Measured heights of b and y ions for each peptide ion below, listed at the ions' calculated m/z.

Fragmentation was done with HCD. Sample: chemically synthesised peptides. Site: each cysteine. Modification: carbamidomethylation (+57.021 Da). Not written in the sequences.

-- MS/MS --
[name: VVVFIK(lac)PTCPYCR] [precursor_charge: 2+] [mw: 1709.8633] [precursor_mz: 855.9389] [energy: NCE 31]
m/e,intensity,label
175.119,354,y1
199.144,1000,b2
298.213,904,b3
445.281,352,b4
558.365,96,b5
758.481,45,b6
806.405,4,y12++
1153.513,9,y8

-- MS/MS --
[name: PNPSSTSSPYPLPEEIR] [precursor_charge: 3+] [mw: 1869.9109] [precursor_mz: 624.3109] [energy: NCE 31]
m/e,intensity,label
175.119,553,y1
212.103,451,b2
288.203,168,y2
322.174,298,y5++
378.716,6,y6++
396.188,25,b4
417.246,93,y3
427.243,133,y7++
483.220,70,b5
508.774,9,y8++
546.288,98,y4
557.301,32,y9++
584.267,46,b6
643.341,856,y5
644.333,211,y11++
756.425,32,y6
758.332,150,b8
853.478,1000,y7
1016.541,147,y8
1018.448,124,b10
1113.594,60,y9
1200.626,4,y10
1228.584,4,b12
1388.706,8,y12
1562.770,3,y14

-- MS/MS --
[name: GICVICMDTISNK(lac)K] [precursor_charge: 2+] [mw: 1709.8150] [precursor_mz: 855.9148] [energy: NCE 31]
m/e,intensity,label
147.113,466,y1
171.113,208,b2
331.143,193,b3
347.229,720,y2
430.212,364,b4
461.272,496,y3
548.304,1000,y4
661.388,170,y5
762.436,304,y6
827.404,125,y13++
877.463,332,y7
1008.503,421,y8
1250.558,51,b11

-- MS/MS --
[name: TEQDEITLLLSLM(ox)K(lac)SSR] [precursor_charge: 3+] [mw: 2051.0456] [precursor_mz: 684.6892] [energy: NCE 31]
m/e,intensity,label
175.119,1000,y1
231.098,489,b2
262.151,329,y2
405.213,22,y6++
505.271,42,y8++
696.334,645,y5
725.421,73,y12++
789.942,41,y13++
896.451,943,y7
930.441,547,b8
939.474,212,b16++
1009.535,758,y8
1043.526,480,b9
1122.619,35,y9
1156.610,320,b10
1243.642,698,b11

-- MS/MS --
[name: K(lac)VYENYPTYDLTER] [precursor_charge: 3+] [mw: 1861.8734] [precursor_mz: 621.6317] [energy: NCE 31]
m/e,intensity,label
175.119,388,y1
300.192,298,b2
304.162,24,y2
405.209,124,y3
449.219,10,y7++
463.255,158,b3
497.746,28,y8++
518.293,162,y4
592.298,34,b4
633.320,245,y5
673.301,9,b10++
706.341,119,b5
780.367,1000,b12++
796.384,179,y6
869.404,142,b6
897.431,183,y7
966.457,28,b7
994.484,187,y8
1067.504,22,b8

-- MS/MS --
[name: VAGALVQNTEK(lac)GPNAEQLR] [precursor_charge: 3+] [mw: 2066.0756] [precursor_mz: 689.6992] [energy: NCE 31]
m/e,intensity,label
171.113,253,b2
175.119,1000,y1
228.134,271,b3
288.203,106,y2
299.171,206,b4
412.255,370,b5
414.222,379,y7++
416.262,134,y3
442.733,98,y8++
511.324,149,b6
542.791,207,y9++
545.304,314,y4
592.320,1,b11++
607.312,14,y10++
616.341,226,y5
639.382,97,b7
657.836,46,y11++
669.357,10,b13++
714.857,14,y12++
726.378,12,b14++
730.384,214,y6
753.425,33,b8
778.887,20,y13++
827.437,739,y7
854.473,31,b9
884.458,919,y8
983.516,80,b10
984.511,17,y18++
1084.575,385,y9
1213.617,77,y10
1314.665,47,y11
1428.708,34,y12
1556.766,26,y13

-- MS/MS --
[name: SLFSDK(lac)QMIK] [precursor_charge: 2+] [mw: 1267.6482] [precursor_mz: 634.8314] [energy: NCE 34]
m/e,intensity,label
147.113,381,y1
201.123,1000,b2
260.197,121,y2
348.192,121,b3
391.237,112,y3
519.296,114,y4
550.251,42,b5
719.412,192,y5
834.439,260,y6
921.471,637,y7
1068.539,979,y8

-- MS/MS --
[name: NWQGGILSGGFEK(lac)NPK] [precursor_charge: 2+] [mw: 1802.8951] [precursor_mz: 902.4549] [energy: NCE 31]
m/e,intensity,label
147.113,174,y1
244.166,500,y2
301.130,758,b2
358.208,556,y3
429.188,549,b3
486.210,165,b4
543.231,236,b5
558.325,339,y4
574.801,19,y10++
656.315,233,b6
687.367,116,y5
688.364,104,y13++
769.399,84,b7
834.436,139,y6
891.457,204,y7
948.479,700,y8
970.474,34,b10
1035.510,1000,y9
1148.595,548,y10
1246.585,14,b12
1261.679,230,y11
1318.700,176,y12
1375.722,629,y13
1446.701,277,b13
1503.780,105,y14

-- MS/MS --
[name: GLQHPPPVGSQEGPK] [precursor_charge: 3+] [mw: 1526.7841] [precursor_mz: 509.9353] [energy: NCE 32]
m/e,intensity,label
147.113,350,y1
171.113,431,b2
244.166,166,y2
267.145,122,b5++
301.187,273,y3
315.672,718,b6++
364.198,431,b7++
430.230,102,y4
436.230,80,b4
442.243,141,b9++
449.735,199,y9++
485.759,26,b10++
498.261,89,y10++
533.283,322,b5
546.788,255,y11++
558.288,232,y5
614.309,73,b12++
615.317,178,y12++
630.336,294,b6
645.320,105,y6
702.342,1000,y7
727.389,6,b7
801.410,140,y8
883.478,9,b9
898.463,208,y9
1092.568,104,y11